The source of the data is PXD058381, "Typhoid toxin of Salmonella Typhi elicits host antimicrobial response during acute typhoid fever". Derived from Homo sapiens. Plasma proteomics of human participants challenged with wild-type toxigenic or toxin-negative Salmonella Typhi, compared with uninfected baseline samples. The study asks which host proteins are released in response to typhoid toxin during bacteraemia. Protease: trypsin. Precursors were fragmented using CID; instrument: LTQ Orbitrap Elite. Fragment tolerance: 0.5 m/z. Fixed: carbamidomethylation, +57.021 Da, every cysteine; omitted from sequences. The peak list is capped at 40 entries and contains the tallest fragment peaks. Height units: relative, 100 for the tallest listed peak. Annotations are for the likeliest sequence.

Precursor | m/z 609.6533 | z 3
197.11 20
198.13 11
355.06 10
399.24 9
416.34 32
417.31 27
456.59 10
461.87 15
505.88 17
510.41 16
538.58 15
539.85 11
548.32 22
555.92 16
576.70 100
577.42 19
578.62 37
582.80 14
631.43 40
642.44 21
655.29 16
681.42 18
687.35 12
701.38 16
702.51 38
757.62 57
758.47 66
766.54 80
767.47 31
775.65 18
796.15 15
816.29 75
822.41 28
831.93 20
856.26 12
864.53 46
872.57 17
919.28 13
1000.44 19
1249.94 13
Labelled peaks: y16^3+ at 576.70; y14^2+ at 766.54; y15^2+ at 816.29; y14-H2O^2+ at 757.62; y16^2+ at 864.53; y6 at 631.43; y7 or y13^2+ at 702.51; y4 at 416.34; b12^2+ at 642.44; b2 at 197.11; y9 at 872.57; y4-NH3 or y8-H2O^2+ at 399.24
Putative peptide: VPVQEELCGLASKPGSR
Probability: 0.90
Other candidates: none close
Monoisotopic mass: 1825.9356 Da; Precursor mass error: +1.3 ppm; Share of listed intensity explained: 50%; Bonds covered: 7 of 16; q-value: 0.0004; Protein match: A disintegrin and metalloproteinase with thrombospondin motifs 13 (ADAMTS13, Q76LX8); Protein's organism: Homo sapiens